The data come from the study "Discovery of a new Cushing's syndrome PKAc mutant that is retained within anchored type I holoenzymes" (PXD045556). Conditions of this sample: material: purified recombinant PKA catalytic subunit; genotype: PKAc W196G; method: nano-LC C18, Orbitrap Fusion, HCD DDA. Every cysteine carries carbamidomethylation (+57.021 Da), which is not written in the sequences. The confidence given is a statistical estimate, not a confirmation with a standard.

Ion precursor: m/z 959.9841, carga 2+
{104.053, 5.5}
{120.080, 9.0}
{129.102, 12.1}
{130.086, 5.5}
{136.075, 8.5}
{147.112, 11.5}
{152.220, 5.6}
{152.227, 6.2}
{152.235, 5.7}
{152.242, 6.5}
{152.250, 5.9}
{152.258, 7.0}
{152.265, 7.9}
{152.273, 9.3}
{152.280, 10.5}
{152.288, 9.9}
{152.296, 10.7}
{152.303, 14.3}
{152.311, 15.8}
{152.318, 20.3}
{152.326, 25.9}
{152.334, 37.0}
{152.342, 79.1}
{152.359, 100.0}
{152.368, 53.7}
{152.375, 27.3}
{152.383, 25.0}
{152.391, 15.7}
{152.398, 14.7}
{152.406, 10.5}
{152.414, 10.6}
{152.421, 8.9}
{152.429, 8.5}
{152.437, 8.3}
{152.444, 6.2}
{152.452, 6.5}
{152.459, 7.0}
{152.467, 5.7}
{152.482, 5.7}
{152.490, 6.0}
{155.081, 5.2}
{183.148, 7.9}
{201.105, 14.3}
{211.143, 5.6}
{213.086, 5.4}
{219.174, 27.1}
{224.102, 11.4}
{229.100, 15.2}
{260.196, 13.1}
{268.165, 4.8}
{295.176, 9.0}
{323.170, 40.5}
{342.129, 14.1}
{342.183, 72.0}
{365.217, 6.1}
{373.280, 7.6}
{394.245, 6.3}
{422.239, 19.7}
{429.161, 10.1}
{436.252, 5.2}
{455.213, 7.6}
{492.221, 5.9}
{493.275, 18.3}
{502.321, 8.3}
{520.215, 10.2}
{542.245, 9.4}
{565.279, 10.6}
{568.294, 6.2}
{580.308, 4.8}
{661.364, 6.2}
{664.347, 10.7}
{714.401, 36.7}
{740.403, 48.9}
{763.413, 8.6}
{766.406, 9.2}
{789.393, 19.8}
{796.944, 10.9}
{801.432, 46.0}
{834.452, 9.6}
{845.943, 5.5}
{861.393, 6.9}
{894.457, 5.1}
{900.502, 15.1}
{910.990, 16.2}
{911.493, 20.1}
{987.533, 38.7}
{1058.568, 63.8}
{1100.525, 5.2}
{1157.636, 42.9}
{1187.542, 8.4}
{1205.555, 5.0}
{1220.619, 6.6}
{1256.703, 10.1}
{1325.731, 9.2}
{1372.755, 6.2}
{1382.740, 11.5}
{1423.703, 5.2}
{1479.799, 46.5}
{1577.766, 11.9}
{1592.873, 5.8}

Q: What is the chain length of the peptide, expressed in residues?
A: 18 residues in total.

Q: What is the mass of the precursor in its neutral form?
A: The neutral mass is 1917.954 Da, from (m/z − 1.00728) × 2.

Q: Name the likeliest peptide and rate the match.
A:
- MPLPGS(+79.97)VVASVSPDELLK | 0.99

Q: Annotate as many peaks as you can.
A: 104.053 (Imm-M) | 129.102 (y1-H2O) | 130.086 (y1-NH3) | 147.112 (y1) | 155.081 (PG internal) | 183.148 (PL-CO internal) | 201.105 (a2) | 211.143 (PL internal) | 213.086 (PD internal) | 229.100 (b2) | 260.196 (y2) | 268.165 (LPG internal) | 342.129 (PDE internal) | 342.183 (b3) | 365.217 (PLPG internal) | 373.280 (y3) | 429.161 (SPDE internal) | 455.213 (PDEL internal) | 502.321 (y4) | 520.215 (PGS(+79.97)VV internal) | 565.279 (b6-H3PO4) | 568.294 (PDELL internal) | 664.347 (b7-H3PO4) | 714.401 (y6) | 740.403 (y15-H3PO4 2+) | 763.413 (b8-H3PO4) | 789.393 (y15 2+) | 796.944 (y16-H3PO4 2+) | 801.432 (y7) | 834.452 (b9-H3PO4) | 861.393 (b8) | 894.457 (y17 2+) | 900.502 (y8) | 910.990 (prec-H3PO4 2+) | 911.493 (prec-H3PO4 2+ isotope) | 987.533 (y9) | 1058.568 (y10) | 1100.525 (b11-H2O) | 1157.636 (y11) | 1187.542 (b12-H2O) | 1205.555 (b12) | 1256.703 (y12) | 1325.731 (y13-H3PO4) | 1382.740 (y14-H3PO4) | 1423.703 (y13) | 1479.799 (y15-H3PO4) | 1577.766 (y15) | 1592.873 (y16-H3PO4)

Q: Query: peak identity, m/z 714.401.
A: It is y6 at m/z 714.401: the last 6 residues (PDELLK), charge 1+.

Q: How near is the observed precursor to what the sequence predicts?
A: +0.7 ppm, based on a calculated m/z of 959.9834.